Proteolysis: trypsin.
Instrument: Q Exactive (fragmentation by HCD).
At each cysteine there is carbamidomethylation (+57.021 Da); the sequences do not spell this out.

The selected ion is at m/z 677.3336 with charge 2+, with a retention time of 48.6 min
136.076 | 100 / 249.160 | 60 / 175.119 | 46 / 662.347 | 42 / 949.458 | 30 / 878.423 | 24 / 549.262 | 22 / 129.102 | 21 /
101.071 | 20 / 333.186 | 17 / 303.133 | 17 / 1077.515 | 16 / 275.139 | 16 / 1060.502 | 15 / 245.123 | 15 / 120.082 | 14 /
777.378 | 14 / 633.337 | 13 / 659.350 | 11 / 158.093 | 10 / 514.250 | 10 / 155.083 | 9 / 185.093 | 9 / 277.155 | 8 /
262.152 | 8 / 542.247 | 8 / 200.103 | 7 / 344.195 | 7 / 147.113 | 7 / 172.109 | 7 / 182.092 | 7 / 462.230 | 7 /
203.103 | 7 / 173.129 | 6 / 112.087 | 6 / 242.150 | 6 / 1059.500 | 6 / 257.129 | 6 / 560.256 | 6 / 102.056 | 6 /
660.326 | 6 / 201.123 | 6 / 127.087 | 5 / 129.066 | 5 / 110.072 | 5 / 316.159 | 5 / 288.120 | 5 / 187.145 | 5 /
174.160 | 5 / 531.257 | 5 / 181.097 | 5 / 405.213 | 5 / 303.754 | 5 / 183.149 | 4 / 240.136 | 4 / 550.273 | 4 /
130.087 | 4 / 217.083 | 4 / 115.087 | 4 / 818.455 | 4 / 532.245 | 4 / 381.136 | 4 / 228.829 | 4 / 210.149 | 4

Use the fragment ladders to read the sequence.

The precursor's neutral mass is 1352.653 Da, given m/z 677.3336 and charge 2+.

y ions, from the C-terminus, starting at water plus a proton (19.018):
y1 175.119: +156.101 = R
y2 262.152: +87.033 = S
y3 333.186: +71.034 = A
y4 462.230: +129.044 = E
y5 549.262: +87.032 = S
y6 662.347: +113.085 = L/I
y7 777.378: +115.031 = D
y8 878.423: +101.045 = T
y9 949.458: +71.035 = A
y10 1077.515: +128.057 = Q
Mass difference, last y ion to MH+: 276.14 = a gap that may be L/I + Y (this step gives no order)

b ladder, read from the N-terminal end, beginning with a proton (1.007):
b2 277.155: +276.148 = a gap that may be L/I + Y (this step gives no order)
b3 405.213: +128.058 = Q

What the steps support is (276.148 Da)QATDLSEASR; they leave the rest open. L is written for L/I.

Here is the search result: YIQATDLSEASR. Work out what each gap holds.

276.148 = YI (calculated 276.147)
Calculated mass 1352.657 Da; observed 1352.653 Da.

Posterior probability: 99%
Identified fragments:
175.119 y1
262.152 y2
333.186 y3
462.230 y4
549.262 y5
662.347 y6
777.378 y7
878.423 y8
949.458 y9
1077.515 y10
277.155 b2
405.213 b3
158.093 y1-NH3
245.123 y2-NH3
316.159 y3-NH3
531.257 y5-H2O
1059.500 y10-H2O
249.160 a2
172.109 QA-CO internal
173.129 LS-CO internal
200.103 QA internal
201.123 LS internal
217.083 TD internal
242.150 IQ internal
288.120 ATD internal
101.071 Q immonium
102.056 E immonium
112.087 R-NH3 immonium
136.076 Y immonium